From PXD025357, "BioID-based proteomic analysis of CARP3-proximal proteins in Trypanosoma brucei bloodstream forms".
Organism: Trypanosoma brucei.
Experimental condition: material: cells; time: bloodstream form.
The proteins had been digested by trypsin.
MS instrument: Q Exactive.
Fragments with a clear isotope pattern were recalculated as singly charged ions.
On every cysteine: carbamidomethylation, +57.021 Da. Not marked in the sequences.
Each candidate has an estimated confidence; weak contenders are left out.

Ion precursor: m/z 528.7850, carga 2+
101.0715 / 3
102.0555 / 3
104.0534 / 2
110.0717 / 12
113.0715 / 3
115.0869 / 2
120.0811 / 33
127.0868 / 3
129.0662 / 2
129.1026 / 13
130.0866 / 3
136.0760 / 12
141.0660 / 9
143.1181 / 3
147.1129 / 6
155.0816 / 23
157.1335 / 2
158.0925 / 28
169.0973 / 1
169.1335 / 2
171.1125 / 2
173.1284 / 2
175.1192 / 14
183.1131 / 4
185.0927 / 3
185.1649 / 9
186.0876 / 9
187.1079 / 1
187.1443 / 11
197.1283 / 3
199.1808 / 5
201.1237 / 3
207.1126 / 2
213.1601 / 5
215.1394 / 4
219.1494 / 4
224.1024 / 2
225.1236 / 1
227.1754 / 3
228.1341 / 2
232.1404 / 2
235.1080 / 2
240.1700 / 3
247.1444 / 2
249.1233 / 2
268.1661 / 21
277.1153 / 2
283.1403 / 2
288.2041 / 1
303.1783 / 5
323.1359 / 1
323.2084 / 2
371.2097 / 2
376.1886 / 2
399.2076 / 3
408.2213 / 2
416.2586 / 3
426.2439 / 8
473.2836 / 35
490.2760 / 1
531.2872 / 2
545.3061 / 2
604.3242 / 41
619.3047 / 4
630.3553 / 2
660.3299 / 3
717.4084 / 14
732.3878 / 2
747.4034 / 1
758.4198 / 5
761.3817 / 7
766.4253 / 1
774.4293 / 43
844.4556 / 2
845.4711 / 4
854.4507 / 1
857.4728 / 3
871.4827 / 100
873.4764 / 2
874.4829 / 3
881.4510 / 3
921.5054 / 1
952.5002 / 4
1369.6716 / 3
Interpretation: NAPGLMGLAGR
Confidence: 99%
Formula: C44H77N15O13S; Calculated monoisotopic mass: 1055.5546 Da; Error: +0.8 ppm; Matched intensity: 59%; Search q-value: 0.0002; From protein: Retrotransposon hot spot (RHS) protein, putative retrotransposon hot spot protein 4 (RHS4), putative (TB927.1.120, Q8IFI8); Precursor neutral mass: 1055.555 Da; Residues whose order the peaks leave open: N1-A2
Interpreted peaks:
m/z 101.0715: int AG-CO
m/z 104.0534: Imm-M
m/z 127.0868: int PG-CO
m/z 129.0662: int AG
m/z 143.1181: int GL-CO
m/z 155.0816: int PG
m/z 158.0925: a2
m/z 169.0973: int AP
m/z 171.1125: int GL
m/z 175.1192: y1
m/z 186.0876: b2
m/z 232.1404: y2
m/z 268.1661: int PGL
m/z 283.1403: b3
m/z 303.1783: y3
m/z 323.1359: b4-NH3
m/z 399.2076: int PGLM
m/z 416.2586: y4
m/z 473.2836: y5
m/z 604.3242: y6
m/z 717.4084: y7
m/z 774.4293: y8
m/z 854.4507: y9-NH3
m/z 871.4827: y9